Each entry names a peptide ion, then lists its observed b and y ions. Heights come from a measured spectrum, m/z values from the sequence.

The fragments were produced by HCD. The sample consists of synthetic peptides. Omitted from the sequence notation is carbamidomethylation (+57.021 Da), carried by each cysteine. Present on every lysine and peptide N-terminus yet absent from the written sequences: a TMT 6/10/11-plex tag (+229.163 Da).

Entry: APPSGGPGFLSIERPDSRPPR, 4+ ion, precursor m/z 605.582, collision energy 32
306.682 | 100 <y5²⁺>
301.207 | 15 <b1>
904.481 | 14 <b16²⁺>
575.313 | 10 <y15³⁺>
696.388 | 8 <b6>
655.352 | 6 <y11²⁺>
369.224 | 4 <y3>
594.320 | 4 <y16³⁺>
707.040 | 4 <y20³⁺>
711.894 | 4 <y12²⁺>
398.260 | 3 <b2>
813.939 | 3 <y14²⁺>
327.518 | 2 <y8³⁺>
582.345 | 2 <b4>
612.358 | 2 <y5>
613.327 | 2 <y17³⁺>
639.366 | 2 <b5>
785.428 | 2 <y13²⁺>
850.462 | 2 <b8>
862.466 | 2 <y15²⁺>
175.119 | 1 <y1>
490.773 | 1 <y8²⁺>
523.955 | 1 <y13³⁺>
611.836 | 1 <y10²⁺>

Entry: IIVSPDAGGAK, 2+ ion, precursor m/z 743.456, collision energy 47
343.254 | 100 <b1>
456.338 | 55 <b2>
376.276 | 25 <y1>
555.407 | 17 <b3>
632.393 | 15 <y5>
561.356 | 12 <y4>
504.334 | 9 <y3>
844.473 | 8 <y7>
447.313 | 7 <y2>
642.439 | 4 <b4>
931.505 | 4 <y8>
747.420 | 3 <y6>
854.518 | 3 <b6>

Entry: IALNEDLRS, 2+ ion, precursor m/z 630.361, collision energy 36
375.235 | 100 <y3>
885.488 | 61 <b6>
343.254 | 20 <b1>
414.291 | 17 <b2>
917.469 | 13 <y8>
527.375 | 12 <b3>
577.840 | 9 <b8²⁺>
641.418 | 9 <b4>
770.461 | 7 <b5>
490.262 | 5 <y4>
262.151 | 3 <y2>
846.432 | 3 <y7>
998.572 | 3 <b7>
733.348 | 2 <y6>
106.050 | 1 <y1>

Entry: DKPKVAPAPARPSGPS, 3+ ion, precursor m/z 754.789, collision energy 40
936.490 | 100 <y10>
203.103 | 87 <y2>
663.939 | 62 <b6²⁺>
628.421 | 61 <b5²⁺>
345.197 | 49 <b1>
578.886 | 46 <b4²⁺>
780.957 | 43 <y14²⁺>
444.209 | 41 <y5>
1007.527 | 40 <y11>
747.984 | 36 <b8²⁺>
768.400 | 31 <y8>
959.586 | 29 <y15²⁺>
702.455 | 27 <b2>
260.124 | 21 <y3>
832.029 | 17 <b10²⁺>
1106.595 | 14 <y12>
839.437 | 9 <y9>
1560.906 | 9 <y14>
351.731 | 7 <b2²⁺>
600.310 | 7 <y6>
712.466 | 6 <b7²⁺>
347.156 | 5 <y4>
384.704 | 5 <y8²⁺>

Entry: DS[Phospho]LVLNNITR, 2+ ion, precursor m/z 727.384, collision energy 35
345.197 | 100 <b1>
175.119 | 77 <y1>
942.573 | 47 <y8>
730.421 | 38 <y6>
829.489 | 32 <y7>
724.348 | 27 <b4>
617.337 | 18 <y5>
512.195 | 17 <b2>
503.294 | 16 <y4>
276.167 | 12 <y2>
837.432 | 9 <b5>
389.251 | 7 <y3>
1065.518 | 7 <b7>
951.475 | 6 <b6>

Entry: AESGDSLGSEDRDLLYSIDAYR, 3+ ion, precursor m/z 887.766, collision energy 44
175.119 | 100 <y1>
409.219 | 98 <y3>
689.330 | 80 <b5>
776.362 | 43 <b6>
301.207 | 37 <b1>
430.250 | 28 <b2>
1113.594 | 17 <y9>
774.852 | 16 <b13²⁺>
946.468 | 14 <b8>
338.182 | 13 <y2>
889.446 | 13 <b7>
574.303 | 12 <b4>
724.362 | 12 <y6>
517.282 | 11 <b3>
1000.510 | 11 <y8>
524.246 | 10 <y4>
831.394 | 10 <b14²⁺>
1228.621 | 9 <y10>
637.330 | 7 <y5>
692.865 | 6 <y11²⁺>
1033.500 | 4 <b9>
717.339 | 3 <b12²⁺>

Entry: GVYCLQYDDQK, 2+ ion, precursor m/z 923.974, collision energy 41
287.192 | 100 <b1>
386.260 | 99 <b2>
709.354 | 79 <b4>
504.334 | 77 <y2>
549.323 | 62 <b3>
376.276 | 49 <y1>
619.361 | 39 <y3>
822.438 | 28 <b5>
950.497 | 27 <b6>
897.452 | 21 <y5>
734.388 | 15 <y4>
1138.594 | 8 <y7>
1025.510 | 6 <y6>

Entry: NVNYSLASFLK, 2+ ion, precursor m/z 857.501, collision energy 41
344.213 | 100 <b1>
376.276 | 62 <y1>
557.324 | 54 <b3>
807.420 | 39 <b5>
443.282 | 31 <b2>
720.388 | 28 <b4>
489.360 | 26 <y2>
723.460 | 25 <y4>
794.497 | 18 <y5>
920.504 | 18 <b6>
991.541 | 17 <b7>
636.428 | 15 <y3>
1078.573 | 11 <b8>
994.613 | 9 <y7>
907.581 | 8 <y6>
1157.677 | 4 <y8>
1271.720 | 3 <y9>
1225.641 | 2 <b9>
1370.788 | 1 <y10>

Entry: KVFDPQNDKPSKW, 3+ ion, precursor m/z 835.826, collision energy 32
779.443 | 100 <y9²⁺>
948.592 | 50 <b4>
552.352 | 40 <y5²⁺>
474.800 | 22 <b4²⁺>
746.440 | 13 <y4>
880.519 | 9 <b9²⁺>
587.428 | 5 <b1>
1402.773 | 5 <b8>
609.866 | 3 <y6²⁺>
666.887 | 3 <y7²⁺>
686.497 | 3 <b2>
701.890 | 3 <b8²⁺>
1103.698 | 3 <y5>
562.355 | 1 <y2>
833.565 | 1 <b3>
960.025 | 1 <y12²⁺>
1557.879 | 1 <y9>

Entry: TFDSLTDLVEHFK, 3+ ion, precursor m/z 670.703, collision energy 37
523.344 | 100 <y2>
1009.504 | 77 <b7>
376.276 | 56 <y1>
660.403 | 54 <y3>
330.705 | 50 <y3²⁺>
789.446 | 43 <y4>
680.345 | 34 <b4>
593.313 | 26 <b3>
1122.588 | 25 <b8>
793.429 | 20 <b5>
395.226 | 14 <y4²⁺>
888.514 | 12 <y5>
501.303 | 11 <y6²⁺>
444.761 | 8 <y5²⁺>
1350.699 | 8 <b10>
744.383 | 7 <b11²⁺>
1221.656 | 7 <b9>
894.477 | 6 <b6>
478.286 | 5 <b2>
709.398 | 3 <y10²⁺>
558.816 | 2 <y7²⁺>
609.340 | 2 <y8²⁺>
1116.625 | 2 <y7>
1217.673 | 2 <y8>
1001.598 | 1 <y6>

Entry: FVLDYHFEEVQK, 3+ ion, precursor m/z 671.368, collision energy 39
704.418 | 100 <b4>
867.481 | 60 <b5>
376.276 | 53 <y1>
504.334 | 33 <y2>
502.774 | 27 <b6²⁺>
603.403 | 27 <y3>
861.488 | 26 <y5>
1008.556 | 24 <y6>
732.445 | 23 <y4>
640.829 | 15 <b8²⁺>
377.239 | 14 <b1>
476.307 | 14 <b2>
576.308 | 9 <b7²⁺>
589.391 | 6 <b3>
573.311 | 4 <y7²⁺>
1004.540 | 4 <b6>

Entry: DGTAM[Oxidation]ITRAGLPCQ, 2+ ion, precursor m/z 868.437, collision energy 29
404.160 | 100 <y3>
345.197 | 54 <b1>
307.107 | 22 <y2>
503.266 | 18 <b3>
574.303 | 16 <b4>
402.219 | 11 <b2>
801.404 | 11 <y7>
666.861 | 7 <b11²⁺>
147.076 | 6 <y1>
795.402 | 6 <b13²⁺>
902.451 | 6 <y8>
517.244 | 4 <y4>
721.339 | 4 <b5>
1015.535 | 4 <y9>
1332.714 | 4 <b11>
610.319 | 3 <b10²⁺>
834.423 | 3 <b6>
645.302 | 2 <y6>
715.387 | 2 <b12²⁺>
1391.677 | 2 <y13>
581.808 | 1 <b9²⁺>
1162.571 | 1 <y10>

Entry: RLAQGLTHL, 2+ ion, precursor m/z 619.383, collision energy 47
269.161 | 100 <y2>
378.240 | 53 <b5²⁺>
386.271 | 45 <b1>
755.473 | 44 <b5>
570.393 | 26 <b3>
349.729 | 18 <b4²⁺>
434.782 | 16 <b6²⁺>
698.451 | 14 <b4>
868.557 | 14 <b6>
499.355 | 8 <b2>
485.306 | 6 <b7²⁺>
969.604 | 5 <b7>
553.835 | 2 <b8²⁺>
132.102 | 1 <y1>

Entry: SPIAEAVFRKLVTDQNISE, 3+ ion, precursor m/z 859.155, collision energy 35
317.202 | 100 <b1>
993.593 | 48 <b14²⁺>
1114.644 | 43 <b16²⁺>
235.092 | 38 <y2>
727.419 | 33 <b5>
1130.131 | 29 <y18²⁺>
836.022 | 24 <b11²⁺>
798.456 | 19 <b6>
885.556 | 19 <b12²⁺>
1057.622 | 19 <b15²⁺>
598.376 | 14 <b4>
925.023 | 14 <y14²⁺>
148.060 | 10 <y1>
527.339 | 10 <b3>
600.851 | 10 <b9²⁺>
897.524 | 10 <b7>
936.080 | 10 <b13²⁺>
1200.694 | 10 <b9>
779.479 | 5 <b10²⁺>
1025.062 | 5 <y16²⁺>